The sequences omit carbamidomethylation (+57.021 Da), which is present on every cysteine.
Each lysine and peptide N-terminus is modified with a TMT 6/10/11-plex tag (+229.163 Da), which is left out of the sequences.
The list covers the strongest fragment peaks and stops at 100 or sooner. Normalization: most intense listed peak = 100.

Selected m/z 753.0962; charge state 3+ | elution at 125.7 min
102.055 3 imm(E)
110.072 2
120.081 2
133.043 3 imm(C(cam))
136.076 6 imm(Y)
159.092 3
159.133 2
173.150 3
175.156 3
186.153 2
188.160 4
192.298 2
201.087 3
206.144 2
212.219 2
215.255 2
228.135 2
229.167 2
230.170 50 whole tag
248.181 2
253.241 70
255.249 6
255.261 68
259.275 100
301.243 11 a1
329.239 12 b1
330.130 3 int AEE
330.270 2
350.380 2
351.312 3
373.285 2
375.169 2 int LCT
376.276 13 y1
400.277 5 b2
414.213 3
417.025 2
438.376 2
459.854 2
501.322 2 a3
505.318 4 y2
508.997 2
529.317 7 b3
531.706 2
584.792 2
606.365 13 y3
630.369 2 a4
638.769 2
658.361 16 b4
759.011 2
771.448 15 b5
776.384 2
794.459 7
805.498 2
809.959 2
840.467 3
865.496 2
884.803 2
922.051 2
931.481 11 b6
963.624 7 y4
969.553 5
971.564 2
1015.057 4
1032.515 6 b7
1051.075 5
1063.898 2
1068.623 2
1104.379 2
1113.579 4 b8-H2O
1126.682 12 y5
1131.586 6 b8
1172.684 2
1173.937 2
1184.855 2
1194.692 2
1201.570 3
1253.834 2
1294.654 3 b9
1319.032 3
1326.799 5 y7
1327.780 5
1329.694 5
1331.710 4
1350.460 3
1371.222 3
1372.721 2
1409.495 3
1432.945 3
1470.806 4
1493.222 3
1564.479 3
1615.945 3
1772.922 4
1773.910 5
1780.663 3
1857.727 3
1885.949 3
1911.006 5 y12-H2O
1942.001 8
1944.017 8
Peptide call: VAEELCTVYKTEK, probability 99%
PTMs: only the fixed ones; Theoretical neutral mass: 2256.2644 Da; Explained intensity: 34%; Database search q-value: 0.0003; Taxon: Mytilus galloprovincialis; Measured neutral mass: 2256.267 Da

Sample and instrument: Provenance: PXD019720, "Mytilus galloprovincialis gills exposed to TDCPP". Organism: Mytilus galloprovincialis. The sample: run type: fraction series; material: gills; mixed conditions: control, solvent control (acetone) and TDCPP 10 µg/L at 7 and 28 days; extract: high pH reversed-phase peptide fraction; fraction: fraction 5. The digest was prepared with trypsin. The instrument was LTQ Orbitrap Elite.